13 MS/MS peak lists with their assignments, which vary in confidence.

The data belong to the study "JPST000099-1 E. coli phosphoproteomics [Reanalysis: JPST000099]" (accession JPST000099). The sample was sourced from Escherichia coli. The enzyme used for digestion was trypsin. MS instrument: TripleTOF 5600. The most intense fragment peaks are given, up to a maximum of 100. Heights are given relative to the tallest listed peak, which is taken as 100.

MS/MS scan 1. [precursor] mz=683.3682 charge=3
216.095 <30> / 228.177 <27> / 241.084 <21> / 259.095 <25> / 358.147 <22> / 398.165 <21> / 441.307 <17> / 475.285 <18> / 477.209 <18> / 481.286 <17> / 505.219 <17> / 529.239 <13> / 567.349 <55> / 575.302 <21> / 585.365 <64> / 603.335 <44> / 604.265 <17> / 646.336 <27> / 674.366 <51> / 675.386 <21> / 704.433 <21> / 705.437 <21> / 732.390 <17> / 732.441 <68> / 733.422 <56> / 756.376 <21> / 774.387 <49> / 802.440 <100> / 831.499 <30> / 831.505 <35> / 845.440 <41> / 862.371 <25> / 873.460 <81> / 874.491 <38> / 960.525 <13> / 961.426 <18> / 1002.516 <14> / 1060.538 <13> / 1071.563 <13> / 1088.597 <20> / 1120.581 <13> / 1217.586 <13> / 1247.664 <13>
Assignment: (me2)-VVTLSGFVESQAQAEEAVK(me2) (confidence 0.90)
Formula: C91H150N22O31 | Precursor error: -0.5 ppm | Organism: Escherichia coli | Order taken from the database: V1-L4, S5-G6, S10-Q11, E15-K19
Annotation: int EE-H2O 241.08, int EE 259.10, b4+ 441.31, b6-H2O+ 567.35, b6+ 585.37, y5+ 603.34, y6+ 674.37, a7+ 704.43, b7+ 732.44, y7+ 802.44, b8+ 831.50, y8+ 873.46, b9+ 960.53, y11+ 1217.59

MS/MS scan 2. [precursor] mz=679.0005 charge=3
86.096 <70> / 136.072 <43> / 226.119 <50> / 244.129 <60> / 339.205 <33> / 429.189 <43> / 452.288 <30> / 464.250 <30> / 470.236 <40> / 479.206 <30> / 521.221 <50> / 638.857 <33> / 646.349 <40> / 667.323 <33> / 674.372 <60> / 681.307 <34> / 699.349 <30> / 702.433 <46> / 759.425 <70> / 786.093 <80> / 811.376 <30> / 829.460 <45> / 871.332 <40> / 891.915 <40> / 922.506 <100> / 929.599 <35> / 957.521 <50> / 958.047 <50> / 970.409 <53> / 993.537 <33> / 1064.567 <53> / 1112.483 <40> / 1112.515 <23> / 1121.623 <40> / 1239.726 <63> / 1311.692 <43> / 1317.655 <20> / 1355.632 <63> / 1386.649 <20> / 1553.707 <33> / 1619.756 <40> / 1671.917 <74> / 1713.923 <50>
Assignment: VQNASY(ph)QVAAYLADEIAK with an M+1 precursor (confidence 0.60)
Annotation: L/I immonium 86.10, y6+ 646.35, y7+ 759.43, y14++ 811.38, b7+ 871.33, y8+ 922.51, b8+ 970.41, y9+ 993.54, y10+ 1064.57, b10+ 1112.48

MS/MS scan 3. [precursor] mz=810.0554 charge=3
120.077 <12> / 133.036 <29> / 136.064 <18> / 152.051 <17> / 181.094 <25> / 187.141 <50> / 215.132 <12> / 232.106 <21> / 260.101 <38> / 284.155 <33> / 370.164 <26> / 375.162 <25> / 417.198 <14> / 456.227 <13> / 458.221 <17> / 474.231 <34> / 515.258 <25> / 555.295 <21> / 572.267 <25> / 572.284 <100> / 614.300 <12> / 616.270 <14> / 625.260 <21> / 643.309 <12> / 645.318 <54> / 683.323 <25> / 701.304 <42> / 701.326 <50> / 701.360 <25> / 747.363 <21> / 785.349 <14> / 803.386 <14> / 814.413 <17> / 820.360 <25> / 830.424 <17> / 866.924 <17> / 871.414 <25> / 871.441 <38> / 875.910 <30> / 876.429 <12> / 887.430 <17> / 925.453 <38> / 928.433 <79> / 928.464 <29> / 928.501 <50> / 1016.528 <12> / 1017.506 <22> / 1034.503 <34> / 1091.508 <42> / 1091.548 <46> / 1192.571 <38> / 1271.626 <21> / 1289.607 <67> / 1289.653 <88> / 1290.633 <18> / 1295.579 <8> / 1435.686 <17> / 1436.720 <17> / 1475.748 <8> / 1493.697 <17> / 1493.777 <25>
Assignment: TLC(cam)VVQE(cam)GFPTYGGLEGGAMER (confidence 0.20) or TLC(cam)VVQEGFPTYGGLE(cam)GGAMER (confidence 0.05) or TLC(cam)VVQEGFPTYGGLEGGAME(cam)R (confidence 0.05)
Annotation under the best match: F immonium 120.08, a2+ 187.14, b3+ 375.16, y3-H2O+ 417.20, b4-H2O+ 456.23, b4+ 474.23, b5-H2O+ 555.30, b6+ 701.36, b7+ 887.43, y17++ 928.43, b9+ 1091.51, b11-H2O+ 1271.63, b11+ 1289.61

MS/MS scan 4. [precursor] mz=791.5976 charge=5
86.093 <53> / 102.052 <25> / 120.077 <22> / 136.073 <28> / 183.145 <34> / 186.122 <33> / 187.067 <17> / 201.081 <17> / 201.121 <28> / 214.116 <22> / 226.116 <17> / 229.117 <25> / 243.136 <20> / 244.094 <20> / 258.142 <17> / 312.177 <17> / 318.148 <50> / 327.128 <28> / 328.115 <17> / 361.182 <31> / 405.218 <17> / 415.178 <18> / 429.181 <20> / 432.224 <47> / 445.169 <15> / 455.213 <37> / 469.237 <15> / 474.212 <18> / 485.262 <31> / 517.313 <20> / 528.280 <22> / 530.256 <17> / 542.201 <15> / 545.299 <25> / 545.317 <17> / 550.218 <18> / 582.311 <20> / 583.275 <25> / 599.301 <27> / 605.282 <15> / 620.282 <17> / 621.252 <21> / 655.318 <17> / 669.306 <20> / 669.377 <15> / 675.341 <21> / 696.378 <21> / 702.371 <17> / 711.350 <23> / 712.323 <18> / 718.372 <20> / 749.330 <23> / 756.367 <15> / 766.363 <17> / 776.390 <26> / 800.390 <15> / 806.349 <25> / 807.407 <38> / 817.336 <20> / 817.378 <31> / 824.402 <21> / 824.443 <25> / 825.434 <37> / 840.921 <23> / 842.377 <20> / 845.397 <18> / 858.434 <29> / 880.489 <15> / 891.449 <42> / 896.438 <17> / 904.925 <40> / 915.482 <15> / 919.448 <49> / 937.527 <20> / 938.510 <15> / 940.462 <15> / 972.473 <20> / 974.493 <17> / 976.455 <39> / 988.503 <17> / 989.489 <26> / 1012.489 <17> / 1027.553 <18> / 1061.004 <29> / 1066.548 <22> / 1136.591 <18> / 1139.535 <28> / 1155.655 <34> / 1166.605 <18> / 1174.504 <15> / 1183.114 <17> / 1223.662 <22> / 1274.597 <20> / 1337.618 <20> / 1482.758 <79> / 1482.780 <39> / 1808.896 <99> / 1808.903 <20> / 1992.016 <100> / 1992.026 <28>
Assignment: NVFALPTDMPIEDGAFIEPITVGLHAFHLAQGC(cam)ENK with an M+2 precursor (confidence 0.90)
Formula: C178H271N45O53S2 | Organism: Escherichia coli | Order taken from the database: N1-V2, P6-D8, P10-E18, P19-I20, V22-H25, A26-H28, A30-K36
Annotation: a2+ 186.12, b2+ 214.12, b3+ 361.18, b4+ 432.22, a5+ 517.31, b5-NH3+ 528.28, b5+ 545.32, y7+ 806.35, y15++ 840.92, b8+ 858.43, y16++ 891.45, y8+ 919.45, y27+++ 988.50, b9+ 989.49, y11+ 1274.60, y18+ 1992.02

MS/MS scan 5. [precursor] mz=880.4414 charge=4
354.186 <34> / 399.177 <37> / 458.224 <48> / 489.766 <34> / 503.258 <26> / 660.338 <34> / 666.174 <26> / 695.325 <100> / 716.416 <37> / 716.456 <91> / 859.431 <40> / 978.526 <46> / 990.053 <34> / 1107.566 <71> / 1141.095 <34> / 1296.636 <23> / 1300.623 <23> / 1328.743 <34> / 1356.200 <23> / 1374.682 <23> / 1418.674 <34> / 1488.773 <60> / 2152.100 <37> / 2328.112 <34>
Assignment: HNFPQAIAVEMEATAIAHVC(cam)HN(deam)FNVPFVVVR (confidence 0.55) or HNFPQAIAVEMEATAIAHVC(cam)HNFN(deam)VPFVVVR (confidence 0.30)
Organism: Escherichia coli
Annotation under the best match: b3+ 399.18, b9++ 489.77, b6+ 695.33, y6+ 716.46, b9+ 978.53, b10+ 1107.57, y20++ 1141.10, y11+ 1328.74, y24++ 1356.20, y12+ 1488.77, y19+ 2152.10, b21+ 2328.11

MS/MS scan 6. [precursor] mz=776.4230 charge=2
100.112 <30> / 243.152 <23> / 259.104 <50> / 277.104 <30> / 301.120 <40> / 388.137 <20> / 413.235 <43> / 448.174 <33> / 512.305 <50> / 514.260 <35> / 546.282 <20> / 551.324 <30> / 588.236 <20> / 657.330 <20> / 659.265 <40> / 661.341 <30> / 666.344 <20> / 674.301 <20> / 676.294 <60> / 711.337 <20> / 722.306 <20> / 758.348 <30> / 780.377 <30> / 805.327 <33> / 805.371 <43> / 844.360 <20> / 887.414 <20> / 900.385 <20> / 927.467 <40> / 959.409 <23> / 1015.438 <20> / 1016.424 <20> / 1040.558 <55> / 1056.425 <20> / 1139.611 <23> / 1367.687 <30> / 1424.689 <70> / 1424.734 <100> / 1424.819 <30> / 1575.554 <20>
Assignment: (me2)-VGDIVIFNDGYGVK(me2) (confidence 0.90)
Formula: C73H114N16O21 | Precursor error: -1.9 ppm | Organism: Escherichia coli | Order taken from the database: G2-I4, G10-K14
Annotation: a1+ 100.11, b4+ 413.24, b5+ 512.31, y5+ 551.32, y6+ 666.34, y7+ 780.38, y8+ 927.47, y9+ 1040.56, y10+ 1139.61, y13+ 1424.73

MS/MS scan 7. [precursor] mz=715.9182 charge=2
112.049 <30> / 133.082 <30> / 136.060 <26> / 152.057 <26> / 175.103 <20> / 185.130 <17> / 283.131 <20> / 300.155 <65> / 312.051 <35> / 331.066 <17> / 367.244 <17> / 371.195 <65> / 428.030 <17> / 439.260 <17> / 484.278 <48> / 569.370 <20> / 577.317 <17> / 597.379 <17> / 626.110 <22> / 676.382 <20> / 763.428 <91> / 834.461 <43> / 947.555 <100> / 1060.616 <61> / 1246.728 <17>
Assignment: ALDAIIASVTESLK (confidence 0.90)
Formula: C63H111N15O22 | Precursor error: +13.3 ppm | Organism: Escherichia coli | Order taken from the database: A1-L2, T10-K14
Annotation: b2+ 185.13, b3+ 300.16, b4+ 371.20, b5+ 484.28, y5+ 577.32, y6+ 676.38, y7+ 763.43, y8+ 834.46, y9+ 947.56, y10+ 1060.62

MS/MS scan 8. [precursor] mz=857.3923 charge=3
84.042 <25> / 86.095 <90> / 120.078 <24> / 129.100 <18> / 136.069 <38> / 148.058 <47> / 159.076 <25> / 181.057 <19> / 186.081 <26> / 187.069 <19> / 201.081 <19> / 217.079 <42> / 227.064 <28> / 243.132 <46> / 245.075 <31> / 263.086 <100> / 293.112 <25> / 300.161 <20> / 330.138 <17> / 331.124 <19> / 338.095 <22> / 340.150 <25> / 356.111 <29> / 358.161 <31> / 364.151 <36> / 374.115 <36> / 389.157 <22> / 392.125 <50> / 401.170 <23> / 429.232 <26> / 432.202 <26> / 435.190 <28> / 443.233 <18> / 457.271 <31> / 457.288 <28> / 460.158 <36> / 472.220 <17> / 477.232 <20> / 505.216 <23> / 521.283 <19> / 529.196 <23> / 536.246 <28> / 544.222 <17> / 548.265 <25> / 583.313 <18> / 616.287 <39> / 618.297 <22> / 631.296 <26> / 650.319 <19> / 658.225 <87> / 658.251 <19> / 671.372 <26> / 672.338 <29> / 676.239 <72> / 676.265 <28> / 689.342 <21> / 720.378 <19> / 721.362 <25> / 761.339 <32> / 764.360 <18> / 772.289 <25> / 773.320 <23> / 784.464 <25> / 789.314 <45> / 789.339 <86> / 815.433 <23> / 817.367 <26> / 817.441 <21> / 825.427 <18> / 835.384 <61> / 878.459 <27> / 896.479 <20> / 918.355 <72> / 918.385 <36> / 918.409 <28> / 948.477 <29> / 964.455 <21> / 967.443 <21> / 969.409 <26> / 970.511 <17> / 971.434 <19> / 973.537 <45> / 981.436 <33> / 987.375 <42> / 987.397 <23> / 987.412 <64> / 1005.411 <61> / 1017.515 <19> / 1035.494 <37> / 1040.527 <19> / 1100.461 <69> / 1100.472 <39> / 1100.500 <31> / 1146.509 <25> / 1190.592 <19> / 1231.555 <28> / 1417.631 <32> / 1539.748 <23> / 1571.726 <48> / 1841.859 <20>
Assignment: (cam)-ASDESELESLLDATAYEALLEDE (confidence 0.60) or ASD(cam)ESELESLLDATAYEALLEDE (confidence 0.25)
Organism: Escherichia coli
Annotation under the best match: L/I immonium 86.10, y1+ 148.06, y2-H2O+ 245.08, y2+ 263.09, b3+ 331.12, int LED-H2O 340.15, int LED 358.16, int AYE 364.15, y3-H2O+ 374.12, y3+ 392.13, int SLLD 429.23, b4+ 460.16, int YEAL 477.23, y4+ 505.22, b5-H2O+ 529.20, y5+ 618.30, b6-H2O+ 658.23, b6+ 676.24, y6+ 689.34, b7+ 789.31, b8+ 918.36, y8+ 981.44, b9-H2O+ 987.40, b9+ 1005.41, b10-H2O+ 1100.47, b11+ 1231.56, b13+ 1417.63, b15-H2O+ 1571.73

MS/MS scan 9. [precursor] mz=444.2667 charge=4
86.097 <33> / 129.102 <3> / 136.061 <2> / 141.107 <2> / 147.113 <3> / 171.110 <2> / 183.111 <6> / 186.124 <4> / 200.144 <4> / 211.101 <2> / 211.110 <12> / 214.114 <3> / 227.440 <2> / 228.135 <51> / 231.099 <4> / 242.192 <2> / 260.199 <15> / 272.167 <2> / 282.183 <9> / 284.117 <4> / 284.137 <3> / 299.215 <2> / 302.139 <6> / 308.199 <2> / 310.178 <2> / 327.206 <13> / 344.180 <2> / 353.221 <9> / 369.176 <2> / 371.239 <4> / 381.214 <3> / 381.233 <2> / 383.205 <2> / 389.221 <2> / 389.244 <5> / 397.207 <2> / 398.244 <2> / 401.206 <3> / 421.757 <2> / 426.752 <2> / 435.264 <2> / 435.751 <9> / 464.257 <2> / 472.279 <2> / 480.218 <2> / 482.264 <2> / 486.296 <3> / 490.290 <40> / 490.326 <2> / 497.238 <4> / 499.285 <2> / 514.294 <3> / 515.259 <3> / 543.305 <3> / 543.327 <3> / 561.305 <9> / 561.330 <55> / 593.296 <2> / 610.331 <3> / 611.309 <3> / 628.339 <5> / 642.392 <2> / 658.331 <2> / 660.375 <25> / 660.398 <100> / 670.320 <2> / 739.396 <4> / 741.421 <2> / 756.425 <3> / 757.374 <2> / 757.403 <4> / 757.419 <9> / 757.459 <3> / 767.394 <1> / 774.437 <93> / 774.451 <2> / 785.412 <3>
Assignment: not identified

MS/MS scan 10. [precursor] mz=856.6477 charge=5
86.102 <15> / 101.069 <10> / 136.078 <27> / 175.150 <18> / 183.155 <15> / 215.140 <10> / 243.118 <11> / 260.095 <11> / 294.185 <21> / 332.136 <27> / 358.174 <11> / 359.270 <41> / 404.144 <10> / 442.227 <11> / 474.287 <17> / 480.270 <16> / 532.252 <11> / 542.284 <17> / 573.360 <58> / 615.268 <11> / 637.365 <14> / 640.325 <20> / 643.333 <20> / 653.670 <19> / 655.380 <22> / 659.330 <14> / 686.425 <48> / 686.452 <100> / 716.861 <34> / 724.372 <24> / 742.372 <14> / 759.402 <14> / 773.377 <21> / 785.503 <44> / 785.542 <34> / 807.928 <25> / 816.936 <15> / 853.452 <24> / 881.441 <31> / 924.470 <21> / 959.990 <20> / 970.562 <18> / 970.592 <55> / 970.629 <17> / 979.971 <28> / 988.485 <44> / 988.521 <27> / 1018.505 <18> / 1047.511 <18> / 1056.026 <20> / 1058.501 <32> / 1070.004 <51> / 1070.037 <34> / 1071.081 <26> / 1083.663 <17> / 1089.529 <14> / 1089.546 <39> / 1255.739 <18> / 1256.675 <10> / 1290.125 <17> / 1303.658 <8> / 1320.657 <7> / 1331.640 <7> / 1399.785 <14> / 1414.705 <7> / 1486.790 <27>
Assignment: (me2)-RISEETHHALTELSTNAGYPITETLSGSGDLGQVLVDAIK(me2) (confidence 0.90)
Formula: C186H304N50O65 | Precursor error: +0.0 ppm | Organism: Escherichia coli | Order taken from the database: R1-E5, T6-H7, L10-T11, L13-S14, T15-N16, P20-E23, T24-L25, G27-S28, G29-D30, G32-Q33, A38-K40
Annotation: Q immonium 101.07, Y immonium 136.08, int LT 215.14, y3+ 359.27, y4+ 474.29, int PITET 542.28, y5+ 573.36, b17+++ 640.33, b5+ 643.33, b18+++ 659.33, y6+ 686.45, b12++ 716.86, y7+ 785.50, b14-H2O++ 807.93, b14++ 816.94, a7+ 853.45, b7+ 881.44, b16++ 924.47, b17++ 959.99, y9+ 970.59, b18-NH3++ 979.97, b18++ 988.49, b8+ 1018.51, b19++ 1070.04, y21++ 1071.08, y10+ 1083.66, b9+ 1089.55, y12+ 1255.74, b23++ 1290.13, b11+ 1303.66, b24-H2O++ 1331.64, y14+ 1399.79, b12-H2O+ 1414.71, y15+ 1486.79

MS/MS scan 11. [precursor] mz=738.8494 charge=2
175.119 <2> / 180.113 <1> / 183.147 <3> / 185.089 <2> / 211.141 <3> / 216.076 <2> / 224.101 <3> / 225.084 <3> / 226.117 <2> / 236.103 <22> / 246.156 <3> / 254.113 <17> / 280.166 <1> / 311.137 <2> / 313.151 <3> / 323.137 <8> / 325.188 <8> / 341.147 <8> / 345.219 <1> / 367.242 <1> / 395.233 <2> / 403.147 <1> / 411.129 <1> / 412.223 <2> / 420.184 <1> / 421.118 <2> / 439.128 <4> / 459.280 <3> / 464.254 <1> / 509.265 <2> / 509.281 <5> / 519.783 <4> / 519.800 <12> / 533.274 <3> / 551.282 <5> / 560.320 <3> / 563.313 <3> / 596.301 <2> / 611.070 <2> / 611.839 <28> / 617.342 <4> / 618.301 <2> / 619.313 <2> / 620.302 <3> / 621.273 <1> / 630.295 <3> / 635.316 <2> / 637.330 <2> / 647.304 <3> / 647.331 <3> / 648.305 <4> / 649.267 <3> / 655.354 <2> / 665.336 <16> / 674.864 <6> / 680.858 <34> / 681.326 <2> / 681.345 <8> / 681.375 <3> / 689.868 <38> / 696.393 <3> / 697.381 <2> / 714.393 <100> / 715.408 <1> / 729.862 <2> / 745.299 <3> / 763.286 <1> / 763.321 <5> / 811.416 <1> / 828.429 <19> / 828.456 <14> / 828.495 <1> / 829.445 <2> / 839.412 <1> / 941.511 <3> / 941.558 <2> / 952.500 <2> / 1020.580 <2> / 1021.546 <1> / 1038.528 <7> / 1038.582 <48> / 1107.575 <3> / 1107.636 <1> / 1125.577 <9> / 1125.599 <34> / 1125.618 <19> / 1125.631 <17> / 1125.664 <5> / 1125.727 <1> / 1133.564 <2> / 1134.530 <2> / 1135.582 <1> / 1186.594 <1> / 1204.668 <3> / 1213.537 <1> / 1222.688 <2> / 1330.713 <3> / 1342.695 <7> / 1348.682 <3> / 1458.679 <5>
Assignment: SS(ph)PSPLNPGTNVAR (confidence 0.60) or S(ph)SPSPLNPGTNVAR (confidence 0.40)
Organism: Escherichia coli
Annotation under the best match: y1+ 175.12, y2+ 246.16, b3-H3PO4+ 254.11, int PLN 325.19, b4-H3PO4+ 341.15, y3+ 345.22, int PSPL 395.23, a4+ 411.13, int SPLN 412.22, b4-H2O+ 421.12, b4+ 439.13, y10++ 519.78, b6-H3PO4+ 551.28, y5+ 560.32, y11++ 563.31, y12++ 611.84, y6+ 617.34, a6+ 621.27, b6+ 649.27, b7-H3PO4+ 665.34, precursor-H3PO4++ 689.87, y7-H2O+ 696.39, y7-NH3+ 697.38, y7+ 714.39, b7-H2O+ 745.30, b7+ 763.32, y8-NH3+ 811.42, y8+ 828.43, y9+ 941.51, y10-H2O+ 1020.58, y10-NH3+ 1021.55, y10+ 1038.58, y11-H2O+ 1107.58, y11+ 1125.60, b12-H3PO4+ 1133.56, y12-H2O+ 1204.67, b12-H2O+ 1213.54

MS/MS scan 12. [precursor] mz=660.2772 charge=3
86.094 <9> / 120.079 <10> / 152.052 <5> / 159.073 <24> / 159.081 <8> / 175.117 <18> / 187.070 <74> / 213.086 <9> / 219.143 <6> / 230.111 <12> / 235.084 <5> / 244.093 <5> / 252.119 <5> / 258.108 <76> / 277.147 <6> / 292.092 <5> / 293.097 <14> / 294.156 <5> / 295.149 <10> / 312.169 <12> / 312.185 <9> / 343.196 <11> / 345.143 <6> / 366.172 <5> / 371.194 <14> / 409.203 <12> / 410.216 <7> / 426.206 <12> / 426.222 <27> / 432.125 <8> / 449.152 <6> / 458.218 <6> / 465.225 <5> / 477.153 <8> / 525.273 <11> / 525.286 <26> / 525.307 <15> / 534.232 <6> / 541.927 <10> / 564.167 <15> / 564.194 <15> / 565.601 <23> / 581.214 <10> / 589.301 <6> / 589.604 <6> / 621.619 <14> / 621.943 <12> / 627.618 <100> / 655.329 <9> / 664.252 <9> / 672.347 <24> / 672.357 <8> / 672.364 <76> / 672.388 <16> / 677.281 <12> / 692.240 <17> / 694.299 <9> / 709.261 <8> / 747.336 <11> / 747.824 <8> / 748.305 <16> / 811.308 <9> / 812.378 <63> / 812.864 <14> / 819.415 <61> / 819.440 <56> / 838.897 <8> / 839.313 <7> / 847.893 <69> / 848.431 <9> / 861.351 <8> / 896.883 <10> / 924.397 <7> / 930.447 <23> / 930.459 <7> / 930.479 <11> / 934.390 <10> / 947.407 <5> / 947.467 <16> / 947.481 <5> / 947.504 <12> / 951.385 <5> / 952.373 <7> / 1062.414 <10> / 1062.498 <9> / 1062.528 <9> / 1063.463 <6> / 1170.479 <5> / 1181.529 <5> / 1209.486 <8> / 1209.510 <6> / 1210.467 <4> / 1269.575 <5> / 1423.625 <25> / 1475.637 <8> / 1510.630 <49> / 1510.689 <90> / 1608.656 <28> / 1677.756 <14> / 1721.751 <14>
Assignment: no reliable match

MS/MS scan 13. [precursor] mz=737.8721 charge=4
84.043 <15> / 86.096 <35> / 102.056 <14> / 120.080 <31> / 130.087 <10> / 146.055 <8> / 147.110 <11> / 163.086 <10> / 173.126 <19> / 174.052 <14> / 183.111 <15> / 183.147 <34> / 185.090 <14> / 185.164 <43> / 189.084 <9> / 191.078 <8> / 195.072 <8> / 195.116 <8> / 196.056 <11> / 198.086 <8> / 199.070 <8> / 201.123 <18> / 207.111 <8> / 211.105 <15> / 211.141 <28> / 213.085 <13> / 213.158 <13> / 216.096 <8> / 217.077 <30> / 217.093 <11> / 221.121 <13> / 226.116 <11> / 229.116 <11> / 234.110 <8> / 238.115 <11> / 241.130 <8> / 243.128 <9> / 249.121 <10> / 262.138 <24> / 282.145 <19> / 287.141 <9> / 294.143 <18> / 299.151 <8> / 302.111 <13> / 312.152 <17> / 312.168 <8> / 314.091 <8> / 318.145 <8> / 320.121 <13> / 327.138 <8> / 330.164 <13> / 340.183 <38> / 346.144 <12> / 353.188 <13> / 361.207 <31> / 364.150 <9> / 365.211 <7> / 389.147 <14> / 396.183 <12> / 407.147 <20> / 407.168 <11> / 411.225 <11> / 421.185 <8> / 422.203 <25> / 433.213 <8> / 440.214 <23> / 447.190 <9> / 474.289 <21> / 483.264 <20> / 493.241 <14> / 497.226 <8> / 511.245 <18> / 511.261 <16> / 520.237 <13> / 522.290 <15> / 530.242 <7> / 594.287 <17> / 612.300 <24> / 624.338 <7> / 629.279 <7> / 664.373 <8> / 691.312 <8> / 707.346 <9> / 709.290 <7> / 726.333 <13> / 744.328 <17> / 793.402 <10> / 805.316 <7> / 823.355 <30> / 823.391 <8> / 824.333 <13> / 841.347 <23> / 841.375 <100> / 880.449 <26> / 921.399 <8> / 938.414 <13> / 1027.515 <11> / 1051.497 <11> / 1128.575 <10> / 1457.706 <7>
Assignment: IVPPSASATNDPLEVTVETFSEW(kyn)IVDK (confidence 0.40)
Annotation: E-H2O immonium 84.04, L/I immonium 86.10, E immonium 102.06, F immonium 120.08, y1-NH3+ 130.09, y1+ 147.11, a2+ 185.16, b2+ 213.16, y2+ 262.14, y3+ 361.21, y4+ 474.29, y5+ 664.37, y6+ 793.40, y7+ 880.45, y8+ 1027.52, y9+ 1128.58, y12+ 1457.71